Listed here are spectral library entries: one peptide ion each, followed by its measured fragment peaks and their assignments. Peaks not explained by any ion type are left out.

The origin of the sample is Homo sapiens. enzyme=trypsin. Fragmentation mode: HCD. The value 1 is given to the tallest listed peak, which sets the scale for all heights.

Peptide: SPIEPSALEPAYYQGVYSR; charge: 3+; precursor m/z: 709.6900
136.077 / 1.000 Y immonium | 581.310 / 0.544 y5 | 872.435 / 0.299 y7 | 169.099 / 0.271 int PA
1035.500 / 0.215 y8 | 425.218 / 0.209 y3 | 141.104 / 0.163 int PA-CO | 175.121 / 0.141 y1
924.476 / 0.136 b9 | 223.110 / 0.118 int YS-CO | 602.297 / 0.114 y10²⁺ | 262.154 / 0.105 y2
682.346 / 0.101 b7 | 692.345 / 0.097 y6-NH3 | 427.226 / 0.094 b4 | 332.165 / 0.084 int PAY
292.132 / 0.084 int YQ | 102.056 / 0.082 E immonium | 251.106 / 0.081 int YS | 795.429 / 0.078 b8
524.286 / 0.074 y4 | 185.094 / 0.073 b2 | 1106.530 / 0.072 y9 | 906.467 / 0.064 b9-H2O
243.137 / 0.059 int IE
ID confidence: confident, 99%